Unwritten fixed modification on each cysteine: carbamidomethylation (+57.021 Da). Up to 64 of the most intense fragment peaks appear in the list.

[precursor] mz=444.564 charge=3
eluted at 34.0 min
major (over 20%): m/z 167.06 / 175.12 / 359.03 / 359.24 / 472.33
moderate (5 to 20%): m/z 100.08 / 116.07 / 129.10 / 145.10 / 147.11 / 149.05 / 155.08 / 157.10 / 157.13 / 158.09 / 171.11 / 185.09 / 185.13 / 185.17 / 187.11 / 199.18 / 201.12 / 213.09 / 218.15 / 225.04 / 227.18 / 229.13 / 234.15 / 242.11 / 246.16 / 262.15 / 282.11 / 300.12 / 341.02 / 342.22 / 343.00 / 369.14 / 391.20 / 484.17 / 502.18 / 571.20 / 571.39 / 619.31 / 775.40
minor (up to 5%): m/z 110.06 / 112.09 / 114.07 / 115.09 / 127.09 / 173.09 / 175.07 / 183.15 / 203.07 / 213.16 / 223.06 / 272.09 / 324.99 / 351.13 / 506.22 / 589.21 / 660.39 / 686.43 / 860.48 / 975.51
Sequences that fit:
1. ATSPDSSDVIIAR | 0.99
Calculated mass: 1330.6729 Da
Intensity explained: 40%
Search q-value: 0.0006
Source protein: Cuticular protein 49Ae (Cpr49Ae, Q95RB2)
Protein positions: 64-76
Observed mass: 1330.670 Da
Order not fixed by the main ion series: A1-T2, S3-P4
Explained peaks:
175.12 y1
246.16 y2
359.24 y3
472.33 y4
571.39 y5
686.43 y6
860.48 y8
975.51 y9
173.09 b2
158.09 y1-NH3
229.13 y2-NH3
342.22 y3-NH3
155.08 b2-H2O
242.11 b3-H2O
145.10 a2
282.11 internal-SPD-H2O
300.12 internal-SPD
502.18 internal-PDSSD
112.09 imm. R-NH3
Apparently also in the isolation window: IGVLDESR [z=2] - b2 171.11, y2 262.15, y3 391.20, y4 506.22, y5 619.31, y7 775.40

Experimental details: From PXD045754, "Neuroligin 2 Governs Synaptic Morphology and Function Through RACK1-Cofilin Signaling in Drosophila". Organism: Drosophila melanogaster. The study asks how Drosophila Neuroligin 2 (DNlg2) controls F-actin assembly at the neuromuscular junction. Mass spectrometry was used to find DNlg2-interacting proteins. One experiment used GFP-Trap pull-down of EGFP-tagged DNlg2 against a GFP-only control. The other used GST pull-downs of the extracellular and intracellular DNlg2 fragments incubated with adult fly head lysate. The sample: extract: affinity pull-down. Proteins were cut into peptides with trypsin. MS/MS on Q Exactive, fragmentation by HCD.